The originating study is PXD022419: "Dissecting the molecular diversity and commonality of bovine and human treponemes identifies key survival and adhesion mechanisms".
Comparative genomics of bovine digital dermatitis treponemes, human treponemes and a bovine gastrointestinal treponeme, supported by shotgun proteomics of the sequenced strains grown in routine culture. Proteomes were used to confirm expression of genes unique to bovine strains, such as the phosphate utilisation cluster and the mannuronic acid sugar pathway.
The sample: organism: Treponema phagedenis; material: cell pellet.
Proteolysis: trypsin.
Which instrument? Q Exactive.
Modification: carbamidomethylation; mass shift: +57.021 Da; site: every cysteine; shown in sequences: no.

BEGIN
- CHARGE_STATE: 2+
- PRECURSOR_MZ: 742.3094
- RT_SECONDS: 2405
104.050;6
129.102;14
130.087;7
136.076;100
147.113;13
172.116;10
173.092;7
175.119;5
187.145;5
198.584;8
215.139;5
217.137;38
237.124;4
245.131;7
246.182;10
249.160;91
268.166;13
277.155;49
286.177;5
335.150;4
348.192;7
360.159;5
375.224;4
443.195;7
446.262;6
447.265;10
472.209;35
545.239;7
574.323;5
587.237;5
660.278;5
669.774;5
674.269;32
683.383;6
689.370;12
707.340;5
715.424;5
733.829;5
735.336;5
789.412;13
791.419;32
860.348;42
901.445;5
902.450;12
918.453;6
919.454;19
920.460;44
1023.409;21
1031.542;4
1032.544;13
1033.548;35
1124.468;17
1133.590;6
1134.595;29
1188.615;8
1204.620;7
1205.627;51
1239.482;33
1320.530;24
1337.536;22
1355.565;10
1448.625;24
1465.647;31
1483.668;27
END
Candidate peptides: {"MIDTYWSDHCR": 0.99}
Theoretical neutral mass: 1482.6020 Da | Matched intensity: 32% | Bonds covered: 9 of 10 | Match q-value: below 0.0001 | Order taken from the database: M1-I2
Annotated peaks:
imm Y: 136.076
y1: 175.119
a2: 217.137
b2: 245.131
y2: 335.150
b3: 360.159
b4-H2O: 443.195
y3: 472.209
y4: 587.237
y5: 674.269
y6: 860.348
y7: 1023.409
y8: 1124.468
y9: 1239.482